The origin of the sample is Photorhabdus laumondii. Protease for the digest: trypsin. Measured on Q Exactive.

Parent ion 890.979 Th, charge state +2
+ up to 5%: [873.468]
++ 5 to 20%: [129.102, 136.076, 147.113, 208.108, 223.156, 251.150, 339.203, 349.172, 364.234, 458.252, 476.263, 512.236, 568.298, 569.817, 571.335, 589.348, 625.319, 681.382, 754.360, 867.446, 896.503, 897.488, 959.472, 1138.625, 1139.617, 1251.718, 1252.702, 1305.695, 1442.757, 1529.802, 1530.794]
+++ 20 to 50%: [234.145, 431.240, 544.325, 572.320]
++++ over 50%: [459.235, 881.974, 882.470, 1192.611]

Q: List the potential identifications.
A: QPLHIPLDIELYDSK (99%)

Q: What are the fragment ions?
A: 129.102: y1-H2O; 136.076: imm(Y); 147.113: y1; 208.108: b2-H2O; 223.156: int. LH-CO; 234.145: y2; 251.150: int. LH; 339.203: b3; 349.172: y3; 364.234: int. LHI; 458.252: b4-H2O; 459.235: b4-NH3; 476.263: b4; 512.236: y4; 568.298: int. PLDIE; 569.817: b10-H2O 2+; 571.335: b5-H2O; 572.320: b5-NH3; 589.348: b5; 625.319: y5; 681.382: int. PLDIEL; 754.360: y6; 867.446: y7; 881.974: precursor-H2O 2+; 882.470: precursor-NH3 2+; 896.503: b8-H2O; 897.488: b8-NH3; 1138.625: b10-H2O; 1139.617: b10-NH3; 1192.611: y10; 1251.718: b11-H2O; 1252.702: b11-NH3; 1305.695: y11; 1442.757: y12; 1529.802: b13-H2O; 1530.794: b13-NH3